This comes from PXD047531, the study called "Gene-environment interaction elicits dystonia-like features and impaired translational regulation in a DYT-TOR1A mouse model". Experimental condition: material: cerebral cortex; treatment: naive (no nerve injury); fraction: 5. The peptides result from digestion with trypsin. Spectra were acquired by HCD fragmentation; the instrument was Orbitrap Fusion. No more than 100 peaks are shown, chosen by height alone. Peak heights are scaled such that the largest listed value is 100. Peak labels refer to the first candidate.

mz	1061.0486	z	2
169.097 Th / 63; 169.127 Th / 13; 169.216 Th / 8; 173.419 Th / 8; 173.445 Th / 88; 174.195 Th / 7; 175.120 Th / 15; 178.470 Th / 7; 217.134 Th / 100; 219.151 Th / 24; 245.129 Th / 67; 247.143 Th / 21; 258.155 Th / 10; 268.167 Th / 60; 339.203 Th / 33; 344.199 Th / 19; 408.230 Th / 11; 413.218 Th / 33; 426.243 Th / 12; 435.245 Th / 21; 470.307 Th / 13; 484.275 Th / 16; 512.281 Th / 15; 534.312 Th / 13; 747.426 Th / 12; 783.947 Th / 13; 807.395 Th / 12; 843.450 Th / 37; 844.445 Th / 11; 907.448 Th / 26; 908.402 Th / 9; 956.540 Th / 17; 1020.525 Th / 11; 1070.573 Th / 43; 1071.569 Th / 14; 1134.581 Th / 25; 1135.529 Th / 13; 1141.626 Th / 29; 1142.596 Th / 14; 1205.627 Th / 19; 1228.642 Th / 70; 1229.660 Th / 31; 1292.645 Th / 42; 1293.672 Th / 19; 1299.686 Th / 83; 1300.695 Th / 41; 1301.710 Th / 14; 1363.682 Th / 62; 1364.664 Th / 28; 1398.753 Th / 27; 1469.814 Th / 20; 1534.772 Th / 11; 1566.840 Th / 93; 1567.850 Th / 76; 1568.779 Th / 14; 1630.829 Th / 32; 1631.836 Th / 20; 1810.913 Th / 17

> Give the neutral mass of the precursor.
It is 2120.083 Da, since (m/z − 1.00728) × 2 gives that value.

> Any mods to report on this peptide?
Reportable modification: yes; carbamidomethylation on C13 and oxidation on M18.

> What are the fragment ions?
| m/z | ion |
|---|---|
| 175.120 | y1 |
| 219.151 | a2 |
| 247.143 | b2 |
| 258.155 | y2-CH4SO |
| 268.167 | internal-PAV |
| 339.203 | internal-PAVA |
| 344.199 | b3 |
| 413.218 | internal-PFPA |
| 435.245 | y3 |
| 470.307 | y4-CH4SO |
| 534.312 | y4 |
| 747.426 | y6 |
| 807.395 | y15-NH3++ |
| 843.450 | y7-CH4SO |
| 907.448 | y7 |
| 956.540 | y8-CH4SO |
| 1020.525 | y8 |
| 1134.581 | y9 |
| 1141.626 | y10-CH4SO |
| 1205.627 | y10 |
| 1292.645 | y11 |
| 1299.686 | y12-CH4SO |
| 1300.695 | y12-CH4SO 13C |
| 1363.682 | y12 |
| 1398.753 | y13-CH4SO |
| 1566.840 | y15-CH4SO |
| 1567.850 | y15-CH4SO 13C |
| 1630.829 | y15 |
| 1631.836 | y15 13C |

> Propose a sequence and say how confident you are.
1. FVPFPAVASANIC[Carbamidomethyl]NVVLM[Oxidation]R	99%